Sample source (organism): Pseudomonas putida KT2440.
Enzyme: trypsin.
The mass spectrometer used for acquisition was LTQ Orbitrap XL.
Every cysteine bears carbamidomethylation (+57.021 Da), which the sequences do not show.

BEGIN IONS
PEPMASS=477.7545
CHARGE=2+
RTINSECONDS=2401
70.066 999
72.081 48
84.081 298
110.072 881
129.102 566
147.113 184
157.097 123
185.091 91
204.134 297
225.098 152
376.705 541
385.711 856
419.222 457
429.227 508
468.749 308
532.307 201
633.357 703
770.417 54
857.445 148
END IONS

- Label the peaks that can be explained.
  * 70.066 = P immonium
* 84.081 = K-NH3 immonium
* 110.072 = H immonium
* 129.102 = y1-H2O
* 147.113 = y1
* 157.097 = a2
* 185.091 = b2
* 204.134 = y2
* 225.098 = int(SH)
* 376.705 = y7-H2O++
* 385.711 = y7++
* 419.222 = y4
* 429.227 = y8++
* 468.749 = p-H2O++
* 532.307 = y5
* 633.357 = y6
* 770.417 = y7
* 857.445 = y8

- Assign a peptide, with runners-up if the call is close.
  PSHTISQGK
Assignment confidence: confident

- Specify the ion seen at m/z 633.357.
  That peak, m/z 633.357, is y6: the last 6 residues (TISQGK), charge 1+.